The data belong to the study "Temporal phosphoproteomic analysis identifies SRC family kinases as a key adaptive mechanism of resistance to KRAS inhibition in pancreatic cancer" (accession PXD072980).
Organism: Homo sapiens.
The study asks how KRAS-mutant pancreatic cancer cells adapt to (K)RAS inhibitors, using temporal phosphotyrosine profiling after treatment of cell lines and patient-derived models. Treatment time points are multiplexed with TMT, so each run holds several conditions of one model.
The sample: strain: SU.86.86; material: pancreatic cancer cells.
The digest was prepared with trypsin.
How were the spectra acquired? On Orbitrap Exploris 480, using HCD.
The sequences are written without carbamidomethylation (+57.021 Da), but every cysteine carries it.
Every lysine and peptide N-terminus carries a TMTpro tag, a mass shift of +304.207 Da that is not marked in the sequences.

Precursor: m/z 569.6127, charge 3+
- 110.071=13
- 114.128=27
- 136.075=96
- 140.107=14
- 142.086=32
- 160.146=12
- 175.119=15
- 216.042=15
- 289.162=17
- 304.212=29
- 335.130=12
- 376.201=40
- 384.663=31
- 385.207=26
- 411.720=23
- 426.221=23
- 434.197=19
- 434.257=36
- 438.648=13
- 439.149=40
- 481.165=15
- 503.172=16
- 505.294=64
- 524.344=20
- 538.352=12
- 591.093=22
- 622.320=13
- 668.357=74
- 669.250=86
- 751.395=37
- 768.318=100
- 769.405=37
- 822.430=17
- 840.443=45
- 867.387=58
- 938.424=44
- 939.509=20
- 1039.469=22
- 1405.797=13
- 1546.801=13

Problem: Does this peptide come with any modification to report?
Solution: Yes, the peptide bears phosphorylation on Y8.

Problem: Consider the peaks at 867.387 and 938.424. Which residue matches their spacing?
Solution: The step is 71.037; alanine (A) has residue mass 71.037 and matches it.

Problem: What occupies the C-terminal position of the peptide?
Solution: R (arginine).

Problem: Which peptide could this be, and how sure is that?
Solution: EAYTAVVY[Phospho]HNR (confident, 99%)

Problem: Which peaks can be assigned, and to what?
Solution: [(175.119, "y1"), (289.162, "y2"), (426.221, "y3"), (669.250, "y4"), (335.130, "y4++"), (768.318, "y5"), (384.663, "y5++"), (867.387, "y6"), (434.197, "y6++"), (938.424, "y7"), (1039.469, "y8"), (434.257, "b1"), (505.294, "b2"), (668.357, "b3"), (769.405, "b4"), (840.443, "b5"), (939.509, "b6"), (751.395, "b4-H2O"), (822.430, "b5-H2O"), (110.071, "immonium H"), (136.075, "immonium Y"), (216.042, "immonium Y(ph)")]